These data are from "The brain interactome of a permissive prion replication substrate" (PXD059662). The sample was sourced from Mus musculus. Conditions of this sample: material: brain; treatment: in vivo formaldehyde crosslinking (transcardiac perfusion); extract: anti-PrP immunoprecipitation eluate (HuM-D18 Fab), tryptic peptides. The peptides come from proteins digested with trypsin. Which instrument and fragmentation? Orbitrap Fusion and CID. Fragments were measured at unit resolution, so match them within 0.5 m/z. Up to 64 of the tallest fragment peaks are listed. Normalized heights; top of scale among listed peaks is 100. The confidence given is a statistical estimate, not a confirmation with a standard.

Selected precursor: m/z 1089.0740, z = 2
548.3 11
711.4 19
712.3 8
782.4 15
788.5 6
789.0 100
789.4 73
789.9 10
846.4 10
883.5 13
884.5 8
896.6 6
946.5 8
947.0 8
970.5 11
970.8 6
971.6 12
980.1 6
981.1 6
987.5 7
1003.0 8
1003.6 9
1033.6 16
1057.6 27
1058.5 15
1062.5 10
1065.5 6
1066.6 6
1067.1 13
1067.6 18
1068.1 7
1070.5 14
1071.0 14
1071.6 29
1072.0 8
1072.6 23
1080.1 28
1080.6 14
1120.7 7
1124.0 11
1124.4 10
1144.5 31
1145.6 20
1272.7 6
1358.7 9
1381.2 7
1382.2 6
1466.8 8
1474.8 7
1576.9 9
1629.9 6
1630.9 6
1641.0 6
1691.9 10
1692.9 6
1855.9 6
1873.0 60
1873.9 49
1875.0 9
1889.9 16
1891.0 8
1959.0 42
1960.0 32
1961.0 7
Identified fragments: 548.3 -> y(4), 711.4 -> y(5), 883.5 -> y(7), 970.5 -> y(8), 1057.6 -> y(9), 1144.5 -> y(10), 1576.9 -> y(11), 789.0 -> y(11)^2, 1691.9 -> y(12), 846.4 -> y(12)^2, 946.5 -> y(14)^2, 1003.0 -> y(15)^2, 1033.6 -> b(7), 1120.7 -> b(8), 1466.8 -> b(12), 1629.9 -> b(13), 1889.9 -> b(15), 1873.0 -> b(15)-NH3, 1080.1 -> parent-H2O^2, 712.3 -> y(5) 13C, 884.5 -> y(7) 13C, 1058.5 -> y(9) 13C, 1145.6 -> y(10) 13C, 1630.9 -> b(13) 13C, 1692.9 -> y(12) 13C, 1873.9 -> b(15)-NH3 13C, 1891.0 -> b(15) 13C
Suggested sequence: ATLTVDK(+304.21)SSSATYMELR
How sure: almost certain, 99%
Chemical formula: C86[13C]7H157N24[15N]O32S
Mass error: -0.8 ppm
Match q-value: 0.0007
Protein match: Ig heavy chain V region AC38 205.12 (P06330)
Position in protein: 68-84
Protein's organism: Mus musculus
Neutral mass: 2176.133 Da
Order not shown by the fragments: A1-T2, T4-V5, A11-T12, M14-E15, L16-R17